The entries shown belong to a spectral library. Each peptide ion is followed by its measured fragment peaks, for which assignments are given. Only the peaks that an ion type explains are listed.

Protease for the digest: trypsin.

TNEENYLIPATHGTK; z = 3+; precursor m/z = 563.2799
(102.056,32) [E immonium]
(136.076,147) [Y immonium]
(216.097,55) [b2]
(305.183,31) [y3]
(345.143,24) [b3]
(373.135,27) [NEE internal]
(391.197,22) [NYL internal]
(442.243,62) [y4]
(464.229,32) [PATHG internal]
(543.286,77) [y5]
(571.208,33) [b5-NH3]
(588.224,62) [b5]
(614.328,77) [y6]
(693.367,83) [y7-H2O]
(711.379,999) [y7]
(734.262,87) [b6-NH3]
(751.288,143) [b6]
(824.466,96) [y8]
(847.351,50) [b7-NH3]
(864.377,48) [b7]
(937.551,30) [y9]
Conf.: 99%